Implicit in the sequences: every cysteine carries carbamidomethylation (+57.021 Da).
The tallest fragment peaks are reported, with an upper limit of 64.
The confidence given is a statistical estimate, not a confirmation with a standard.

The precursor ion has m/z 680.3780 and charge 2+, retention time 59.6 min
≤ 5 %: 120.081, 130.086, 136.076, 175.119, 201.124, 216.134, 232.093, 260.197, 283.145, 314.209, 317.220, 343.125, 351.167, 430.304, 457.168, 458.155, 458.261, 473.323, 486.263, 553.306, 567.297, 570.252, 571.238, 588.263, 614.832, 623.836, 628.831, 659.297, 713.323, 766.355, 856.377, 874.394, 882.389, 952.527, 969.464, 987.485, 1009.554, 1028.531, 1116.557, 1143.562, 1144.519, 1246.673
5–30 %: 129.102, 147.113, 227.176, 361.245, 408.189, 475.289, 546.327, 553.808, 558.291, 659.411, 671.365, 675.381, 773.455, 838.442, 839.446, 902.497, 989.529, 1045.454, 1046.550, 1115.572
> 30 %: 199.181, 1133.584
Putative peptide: LLSGSENLANTLK, high, 99%
Theoretical neutral mass: 1358.7405 Da | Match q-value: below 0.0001 | Observed mass: 1358.741 Da
Explained peaks: 147.113 -> y1, 260.197 -> y2, 361.245 -> y3, 475.289 -> y4, 546.327 -> y5, 659.411 -> y6, 773.455 -> y7, 902.497 -> y8, 989.529 -> y9, 1046.550 -> y10, 1133.584 -> y11, 567.297 -> y11²⁺, 1246.673 -> y12, 623.836 -> y12²⁺, 227.176 -> b2, 314.209 -> b3, 458.261 -> b5, 129.102 -> y1-H2O, 130.086 -> y1-NH3, 486.263 -> y9-H2O²⁺, 1028.531 -> y10-H2O, 1115.572 -> y11-H2O, 1116.557 -> y11-NH3, 558.291 -> y11-H2O²⁺, 614.832 -> y12-H2O²⁺, 199.181 -> a2, 201.124 -> int(LS), 232.093 -> int(SGS)

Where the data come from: Taxon: Lathyrus oleraceus. Conditions of this sample: material: chloroplast membrane fraction; extract: sucrose gradient membrane fraction, in-gel tryptic digest. Proteolysis was carried out with trypsin. Analysis was carried out on Orbitrap Eclipse.